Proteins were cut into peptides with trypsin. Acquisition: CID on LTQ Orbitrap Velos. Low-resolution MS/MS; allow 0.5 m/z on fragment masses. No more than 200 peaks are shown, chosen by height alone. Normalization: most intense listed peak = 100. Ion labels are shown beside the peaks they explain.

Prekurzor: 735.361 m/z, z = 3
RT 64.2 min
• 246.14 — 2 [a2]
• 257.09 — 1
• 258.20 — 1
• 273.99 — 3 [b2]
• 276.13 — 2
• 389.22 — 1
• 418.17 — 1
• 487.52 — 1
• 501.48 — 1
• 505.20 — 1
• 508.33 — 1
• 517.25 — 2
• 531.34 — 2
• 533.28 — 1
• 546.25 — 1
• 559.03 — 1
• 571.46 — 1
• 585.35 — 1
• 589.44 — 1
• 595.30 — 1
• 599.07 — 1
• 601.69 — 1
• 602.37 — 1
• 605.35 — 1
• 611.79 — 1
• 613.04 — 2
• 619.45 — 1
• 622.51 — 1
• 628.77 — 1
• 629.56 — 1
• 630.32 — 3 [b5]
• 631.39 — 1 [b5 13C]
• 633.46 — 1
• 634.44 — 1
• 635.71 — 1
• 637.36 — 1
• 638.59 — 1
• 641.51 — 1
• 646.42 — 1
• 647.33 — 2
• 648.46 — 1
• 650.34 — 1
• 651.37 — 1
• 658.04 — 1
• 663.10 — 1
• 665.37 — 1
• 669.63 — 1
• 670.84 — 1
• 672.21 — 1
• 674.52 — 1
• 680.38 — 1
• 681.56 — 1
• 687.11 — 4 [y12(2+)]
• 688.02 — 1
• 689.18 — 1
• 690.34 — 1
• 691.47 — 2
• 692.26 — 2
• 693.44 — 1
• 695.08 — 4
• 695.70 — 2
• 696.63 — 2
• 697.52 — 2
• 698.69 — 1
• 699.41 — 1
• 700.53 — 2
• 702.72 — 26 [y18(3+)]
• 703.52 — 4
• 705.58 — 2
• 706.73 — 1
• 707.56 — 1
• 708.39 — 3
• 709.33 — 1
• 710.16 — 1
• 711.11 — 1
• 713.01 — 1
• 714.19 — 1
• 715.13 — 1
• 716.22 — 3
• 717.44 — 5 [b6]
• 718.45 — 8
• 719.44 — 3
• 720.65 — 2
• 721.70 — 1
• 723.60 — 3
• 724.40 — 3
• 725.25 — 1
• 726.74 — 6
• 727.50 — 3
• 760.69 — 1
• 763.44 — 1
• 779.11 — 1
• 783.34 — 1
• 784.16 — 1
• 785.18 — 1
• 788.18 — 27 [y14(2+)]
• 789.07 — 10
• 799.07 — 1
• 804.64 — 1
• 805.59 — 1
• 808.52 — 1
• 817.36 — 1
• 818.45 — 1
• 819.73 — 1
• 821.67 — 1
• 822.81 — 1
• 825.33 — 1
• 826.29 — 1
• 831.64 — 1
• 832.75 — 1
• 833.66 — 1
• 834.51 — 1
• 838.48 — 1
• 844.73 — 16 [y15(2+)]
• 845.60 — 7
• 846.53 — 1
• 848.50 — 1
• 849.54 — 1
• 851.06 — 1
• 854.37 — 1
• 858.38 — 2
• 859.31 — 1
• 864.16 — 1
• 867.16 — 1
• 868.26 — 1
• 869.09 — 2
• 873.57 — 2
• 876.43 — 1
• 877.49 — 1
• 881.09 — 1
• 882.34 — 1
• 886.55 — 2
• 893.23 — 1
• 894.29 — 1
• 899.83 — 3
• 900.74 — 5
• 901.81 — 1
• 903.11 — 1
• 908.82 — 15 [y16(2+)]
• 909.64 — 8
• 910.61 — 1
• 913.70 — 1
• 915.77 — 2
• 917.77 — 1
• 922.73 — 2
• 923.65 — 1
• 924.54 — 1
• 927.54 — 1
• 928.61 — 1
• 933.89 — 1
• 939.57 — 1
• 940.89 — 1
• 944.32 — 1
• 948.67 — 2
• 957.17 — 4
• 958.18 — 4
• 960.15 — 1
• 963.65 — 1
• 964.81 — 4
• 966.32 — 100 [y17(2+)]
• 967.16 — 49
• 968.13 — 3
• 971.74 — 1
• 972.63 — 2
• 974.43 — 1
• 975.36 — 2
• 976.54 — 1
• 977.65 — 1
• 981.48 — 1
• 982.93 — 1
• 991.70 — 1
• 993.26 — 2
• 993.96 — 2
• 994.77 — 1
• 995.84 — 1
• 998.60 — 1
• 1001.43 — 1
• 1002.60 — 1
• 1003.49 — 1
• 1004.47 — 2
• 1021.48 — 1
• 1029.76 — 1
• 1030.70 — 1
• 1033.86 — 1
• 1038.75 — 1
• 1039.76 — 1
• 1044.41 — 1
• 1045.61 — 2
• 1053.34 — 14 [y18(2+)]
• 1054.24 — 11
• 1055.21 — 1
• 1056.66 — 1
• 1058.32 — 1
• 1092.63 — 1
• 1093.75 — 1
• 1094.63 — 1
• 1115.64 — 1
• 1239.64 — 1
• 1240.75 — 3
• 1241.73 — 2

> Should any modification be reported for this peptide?
Reportable modification: yes; propionamide on C2.

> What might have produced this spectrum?
VC[+71.0371]DQISDAVLDEVLKNDEK [99%]

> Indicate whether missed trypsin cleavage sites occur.
1 skipped, after K15.

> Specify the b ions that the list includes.
b2, b5 and b6.

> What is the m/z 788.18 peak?
The peak at m/z 788.18 is the ion y14(2+), which here means the last 14 residues (SDAVLDEVLKNDEK), charge 2+.